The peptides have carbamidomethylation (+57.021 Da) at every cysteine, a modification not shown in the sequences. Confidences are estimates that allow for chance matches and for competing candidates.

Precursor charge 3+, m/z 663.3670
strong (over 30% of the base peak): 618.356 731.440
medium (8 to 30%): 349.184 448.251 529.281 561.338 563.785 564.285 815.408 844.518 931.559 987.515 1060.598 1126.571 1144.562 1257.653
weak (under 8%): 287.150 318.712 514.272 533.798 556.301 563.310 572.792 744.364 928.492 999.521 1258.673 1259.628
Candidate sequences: {"MKQDQLALESLLGLVSSR": "99%"}
Monoisotopic mass: 1987.0772 Da
Intensity explained: 83%
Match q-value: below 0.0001
Protein match: DNA-binding regulatory protein (MXAN_1709, Q1DBL3)
Position in protein: 270-287
Peak assignments:
y3 349.184
y4 448.251
y5 561.338
b10-H2O^2 563.785
b10-H2O^2 13C 564.285
b10^2 572.792
y6 618.356
y7 731.440
b6 744.364
b7 815.408
y8 844.518
b8 928.492
y9 931.559
y10 1060.598
b10-H2O 1126.571
b10 1144.562
b11 1257.653

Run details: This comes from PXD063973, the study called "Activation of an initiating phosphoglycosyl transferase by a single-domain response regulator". The sample was sourced from Myxococcus xanthus DK 1622. Experimental condition: strain: DK1622 background; material: cells. The peptides come from proteins digested with trypsin. The instrument was Orbitrap Exploris 480, and the fragmentation method was HCD.